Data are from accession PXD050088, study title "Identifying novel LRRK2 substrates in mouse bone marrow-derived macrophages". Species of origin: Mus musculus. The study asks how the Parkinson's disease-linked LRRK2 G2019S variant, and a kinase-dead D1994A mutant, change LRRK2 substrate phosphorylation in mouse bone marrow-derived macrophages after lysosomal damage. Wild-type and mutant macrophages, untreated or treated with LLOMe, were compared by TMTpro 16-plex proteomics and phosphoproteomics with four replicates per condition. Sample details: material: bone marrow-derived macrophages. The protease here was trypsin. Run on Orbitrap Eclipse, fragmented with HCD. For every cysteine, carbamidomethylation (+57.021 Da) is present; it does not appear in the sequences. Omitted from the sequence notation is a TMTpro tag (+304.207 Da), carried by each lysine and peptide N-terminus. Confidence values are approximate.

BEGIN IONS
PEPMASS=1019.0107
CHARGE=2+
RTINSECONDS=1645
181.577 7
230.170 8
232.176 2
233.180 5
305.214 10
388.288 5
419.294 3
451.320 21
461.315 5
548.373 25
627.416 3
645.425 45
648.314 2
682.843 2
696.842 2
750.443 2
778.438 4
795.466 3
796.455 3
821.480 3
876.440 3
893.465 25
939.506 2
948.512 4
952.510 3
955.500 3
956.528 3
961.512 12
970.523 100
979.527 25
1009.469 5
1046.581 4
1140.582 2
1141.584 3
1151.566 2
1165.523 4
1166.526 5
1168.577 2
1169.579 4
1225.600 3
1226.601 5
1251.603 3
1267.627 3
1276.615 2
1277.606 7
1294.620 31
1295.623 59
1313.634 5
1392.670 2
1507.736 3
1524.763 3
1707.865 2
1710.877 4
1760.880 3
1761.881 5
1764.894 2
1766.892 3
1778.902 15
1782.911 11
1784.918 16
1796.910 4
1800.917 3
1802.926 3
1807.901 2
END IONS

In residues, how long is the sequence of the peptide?
It contains 13 residues.

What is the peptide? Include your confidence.
RTSEDTSSGS(ph)PPK
Probability correct: 0.99

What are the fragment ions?
  305.214 intact tag
  451.320 y1
  461.315 b1
  548.373 y2
  627.416 y3-H2O
  645.425 y3
  750.443 a4
  778.438 b4
  876.440 b5-NH3
  893.465 b5
  1046.581 y8-H3PO4
  1140.582 a8
  1168.577 b8
  1225.600 b9
  1226.601 b9 iso1
  1294.620 b10-H3PO4